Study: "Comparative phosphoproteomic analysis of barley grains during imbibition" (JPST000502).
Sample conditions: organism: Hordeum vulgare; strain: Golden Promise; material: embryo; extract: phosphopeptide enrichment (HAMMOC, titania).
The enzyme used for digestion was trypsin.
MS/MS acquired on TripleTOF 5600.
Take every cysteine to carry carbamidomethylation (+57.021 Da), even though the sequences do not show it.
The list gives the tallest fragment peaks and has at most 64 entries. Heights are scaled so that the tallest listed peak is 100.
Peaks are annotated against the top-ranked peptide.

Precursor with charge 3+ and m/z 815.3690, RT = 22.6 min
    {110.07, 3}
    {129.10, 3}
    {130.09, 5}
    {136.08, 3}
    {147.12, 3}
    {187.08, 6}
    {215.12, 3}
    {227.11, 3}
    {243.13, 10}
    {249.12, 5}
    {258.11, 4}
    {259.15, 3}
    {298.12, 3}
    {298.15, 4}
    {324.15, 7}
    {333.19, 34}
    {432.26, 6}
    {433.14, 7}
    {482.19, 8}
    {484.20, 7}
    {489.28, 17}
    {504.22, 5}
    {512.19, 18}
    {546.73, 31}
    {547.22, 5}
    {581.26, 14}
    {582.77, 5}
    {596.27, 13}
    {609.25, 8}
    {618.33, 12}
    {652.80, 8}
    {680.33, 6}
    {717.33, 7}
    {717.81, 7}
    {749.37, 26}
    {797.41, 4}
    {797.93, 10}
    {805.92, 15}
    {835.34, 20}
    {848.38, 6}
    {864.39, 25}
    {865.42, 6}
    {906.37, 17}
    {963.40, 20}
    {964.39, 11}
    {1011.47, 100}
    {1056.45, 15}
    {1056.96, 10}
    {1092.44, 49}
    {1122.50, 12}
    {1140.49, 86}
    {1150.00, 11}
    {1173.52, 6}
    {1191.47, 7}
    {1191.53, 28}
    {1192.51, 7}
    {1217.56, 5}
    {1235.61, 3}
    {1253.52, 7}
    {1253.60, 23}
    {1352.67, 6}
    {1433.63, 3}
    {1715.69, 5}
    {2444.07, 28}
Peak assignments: 333.19 (y2 +WK), 432.26 (y3 +V), 489.28 (y4 +G), 618.33 (y5 +E), 749.37 (y6 +M), 864.39 (y7 +D), 1011.47 (y8 +F), 1140.49 (y9 +E), 1253.60 (y10 +L), 1352.67 (y11 +V), 512.19 (b5), 609.25 (b6 +P), 835.34 (b8 +PE), 906.37 (b9 +A), 963.40 (b10 +G), 482.19 (b10^2), 1092.44 (b11 +E), 546.73 (b11^2), 1191.53 (b12 +V), 596.27 (b12^2), 652.80 (b13^2 +L), 1433.63 (b14 +E), 717.33 (b14^2), 848.38 (b16^2 +FD), 1056.45 (b20^2), 130.09 (y1-NH3), 1122.50 (y9-H2O), 1173.52 (b12-H2O), 484.20 (a5), 258.11 (EAG internal), 433.14 (DMEG internal), 110.07 (H immonium)
Assignment: DGAHMPPEAGEVLEFDMEGVWK
Est. probability: 0.99
Modifications: none | Elemental formula: C108H158N26O35S2 | Calculated monoisotopic mass: 2443.0824 Da | Backbone bonds with an ion: 15 of 21 | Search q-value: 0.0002 | Order not shown by the fragments: D1-M5, P7-E8, W21-K22